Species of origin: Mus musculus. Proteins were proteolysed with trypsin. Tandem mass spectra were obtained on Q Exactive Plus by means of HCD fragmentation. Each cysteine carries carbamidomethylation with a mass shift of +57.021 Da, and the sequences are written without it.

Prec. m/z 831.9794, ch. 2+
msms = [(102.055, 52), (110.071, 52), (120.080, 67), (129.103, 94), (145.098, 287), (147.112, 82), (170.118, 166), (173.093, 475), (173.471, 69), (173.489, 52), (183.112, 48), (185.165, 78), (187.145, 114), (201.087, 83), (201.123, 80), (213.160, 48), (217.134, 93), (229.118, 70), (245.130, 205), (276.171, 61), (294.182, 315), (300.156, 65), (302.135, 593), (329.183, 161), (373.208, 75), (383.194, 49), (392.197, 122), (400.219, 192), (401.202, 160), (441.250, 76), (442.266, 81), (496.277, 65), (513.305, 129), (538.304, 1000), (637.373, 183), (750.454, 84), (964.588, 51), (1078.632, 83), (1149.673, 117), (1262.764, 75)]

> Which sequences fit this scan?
{"TAEVLANK(hib)IVPFFK": "90%"}

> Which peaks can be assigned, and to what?
102.06 → imm E
120.08 → imm F
129.10 → y1-H2O
145.10 → a2
147.11 → y1
173.09 → b2
185.17 → int VL-CO
201.09 → int AE
201.12 → int EV-CO
213.16 → int VL
217.13 → int PF-CO
229.12 → int EV
245.13 → int PF
276.17 → y2-H2O
294.18 → y2
300.16 → int AEV
302.14 → b3
329.18 → int NK(hib)
373.21 → a4
383.19 → b4-H2O
392.20 → int PFF
400.22 → int ANK(hib)
401.20 → b4
441.25 → y3
442.27 → int NK(hib)I
496.28 → b5-H2O
513.31 → int LANK(hib)
538.30 → y4
637.37 → y5
750.45 → y6
964.59 → y7
1078.63 → y8
1149.67 → y9
1262.76 → y10

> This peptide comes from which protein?
Cytoplasmic dynein 1 heavy chain 1 (Dync1h1, Q9JHU4), residues 2059 to 2072.

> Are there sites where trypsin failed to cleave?
The peptide contains none.

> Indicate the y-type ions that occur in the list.
y1, y2, y3, y4, y5, y6, y7, y8, y9 and y10.

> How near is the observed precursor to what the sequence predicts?
Since the calculated m/z is 831.9769, the error works out to +3.0 ppm.